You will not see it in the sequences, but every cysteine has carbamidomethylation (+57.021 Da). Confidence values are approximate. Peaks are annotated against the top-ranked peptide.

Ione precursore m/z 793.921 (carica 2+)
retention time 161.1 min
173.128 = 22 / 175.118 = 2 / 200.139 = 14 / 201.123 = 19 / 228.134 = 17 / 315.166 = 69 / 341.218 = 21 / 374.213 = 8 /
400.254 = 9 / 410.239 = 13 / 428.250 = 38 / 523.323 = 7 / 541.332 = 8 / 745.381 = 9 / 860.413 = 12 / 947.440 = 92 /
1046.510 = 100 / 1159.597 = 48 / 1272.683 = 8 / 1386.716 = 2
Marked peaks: 175.118 [y1 +R]; 374.213 [y3 +AQ]; 745.381 [y6 +EEL]; 860.413 [y7 +D]; 947.440 [y8 +S]; 1046.510 [y9 +V]; 1159.597 [y10 +L]; 1272.683 [y11 +L]; 1386.716 [y12 +N]; 201.123 [b2 +SI]; 315.166 [b3 +N]; 428.250 [b4 +L]; 541.332 [b5 +L]; 410.239 [b4-H2O]; 523.323 [b5-H2O]; 173.128 [a2]; 400.254 [a4]; 200.139 [int. IN-CO]; 228.134 [int. IN]; 341.218 [int. INL]
Putative peptide: SINLLVSDEELAQR
Confidence in the match: very high, 99%
Alternatives: none close
Formula: C67H115N19O25; Calculated mass: 1585.8312 Da; Bond coverage: 9 of 13

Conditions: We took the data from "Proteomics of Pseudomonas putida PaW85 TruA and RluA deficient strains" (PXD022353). In terms of species, the sample is from Pseudomonas putida KT2440. The sample: strain: PaW85 (KT2440 isogenic); material: whole cells; genotype: wild type; medium: M9 glucose + casamino acids; time: mid-log phase. enzyme=trypsin. Instrument = LTQ Orbitrap XL.